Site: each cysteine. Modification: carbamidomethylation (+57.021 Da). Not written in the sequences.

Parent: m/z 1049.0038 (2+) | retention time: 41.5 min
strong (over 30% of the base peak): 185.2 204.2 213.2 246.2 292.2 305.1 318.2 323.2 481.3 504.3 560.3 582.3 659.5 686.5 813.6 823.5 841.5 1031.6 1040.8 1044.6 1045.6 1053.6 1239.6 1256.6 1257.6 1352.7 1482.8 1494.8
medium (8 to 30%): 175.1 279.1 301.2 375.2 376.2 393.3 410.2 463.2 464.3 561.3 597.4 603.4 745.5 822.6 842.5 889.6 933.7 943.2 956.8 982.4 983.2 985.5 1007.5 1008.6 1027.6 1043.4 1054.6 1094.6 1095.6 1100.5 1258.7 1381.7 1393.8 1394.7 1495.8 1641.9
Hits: {"VLYQVTHPDPSDYTYNGK": "near certain"}
Mass error: +3.8 ppm | Intensity explained: 53% | Backbone bonds with an ion: 12 of 17 | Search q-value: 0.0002 | Taxon: Trypanosoma brucei | Observed mass: 2095.993 Da | Residues whose order the peaks leave open: V1-L2, P8-D9, P10-D12, G17-K18
Peak assignments: 204.2 = y_2 +GK | 318.2 = y_3 +N | 481.3 = y_4 +Y | 582.3 = y_5 +T | 745.5 = y_6 +Y | 1044.6 = y_9 +PSD | 1256.6 = y_11 +PD | 1393.8 = y_12 +H | 1494.8 = y_13 +T | 943.2 = y_16^2 +YQV | 213.2 = b_2 +VL | 376.2 = b_3 +Y | 504.3 = b_4 +Q | 603.4 = b_5 +V | 841.5 = b_7 +TH | 1053.6 = b_9 +PD | 1352.7 = b_12 +PSD | 301.2 = y_3-17 | 463.2 = y_4-18 | 464.3 = y_4-17 | 1027.6 = y_9-17 | 823.5 = b_7-18 | 185.2 = a_2 | 842.5 = b_7 M+1 | 1045.6 = y_9 M+1 | 1054.6 = b_9 M+1 | 1257.6 = y_11 M+1 | 1394.7 = y_12 M+1 | 1495.8 = y_13 M+1

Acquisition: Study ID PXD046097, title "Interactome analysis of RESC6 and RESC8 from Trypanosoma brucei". The sample is from Trypanosoma brucei. Sample conditions: strain: procyclic form 29-13; material: mitochondrial extract; extract: streptavidin pulldown of biotinylated proteins; genotype: RESC8-TurboID, RESC14 RNAi. Proteins were subjected to digestion with trypsin. Spectra from Orbitrap Fusion Lumos, fragmentation method HCD. Fragment tolerance: 0.5 m/z.